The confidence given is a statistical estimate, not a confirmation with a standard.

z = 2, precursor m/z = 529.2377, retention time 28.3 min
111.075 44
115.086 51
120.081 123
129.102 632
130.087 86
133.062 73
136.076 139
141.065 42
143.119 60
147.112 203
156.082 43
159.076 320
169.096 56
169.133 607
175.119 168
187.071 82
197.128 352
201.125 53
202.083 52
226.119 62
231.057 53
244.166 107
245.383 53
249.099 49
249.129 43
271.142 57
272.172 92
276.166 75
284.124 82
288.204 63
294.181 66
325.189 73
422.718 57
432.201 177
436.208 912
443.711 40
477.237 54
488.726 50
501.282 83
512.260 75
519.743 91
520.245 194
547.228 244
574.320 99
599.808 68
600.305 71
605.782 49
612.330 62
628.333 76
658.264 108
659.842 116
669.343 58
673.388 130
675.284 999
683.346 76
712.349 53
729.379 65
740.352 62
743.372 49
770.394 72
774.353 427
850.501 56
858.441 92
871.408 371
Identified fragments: 159.08 [a2]; 169.10 [internal AP]; 169.13 [internal PV-CO]; 175.12 [y1]; 187.07 [b2]; 197.13 [internal PV]; 272.17 [y2]; 284.12 [b3]; 325.19 [internal PVQ]; 432.20 [y3]; 436.21 [y7++]; 547.23 [y4]; 658.26 [y5-NH3]; 675.28 [y5]; 774.35 [y6]; 871.41 [y7]
Peptide: DAPVQDC[+57.0215]PR
How sure: very high
Mods: carbamidomethylation on C7
Calculated mass: 1056.4658 Da
Mass error: -4.7 ppm
Cleavages seen: 7 of 8
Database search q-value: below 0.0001
Measured neutral mass: 1056.461 Da

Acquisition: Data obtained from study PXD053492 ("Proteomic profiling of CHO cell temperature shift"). The sample material stems from Cricetulus griseus. The sample: strain: CHO-K1 (monoclonal antibody producing); material: cells; medium: SFM-II; treatment: 37 °C (no shift). Proteolytic enzyme: trypsin. The mass spectrometer used was Orbitrap Eclipse, with HCD as the fragmentation method.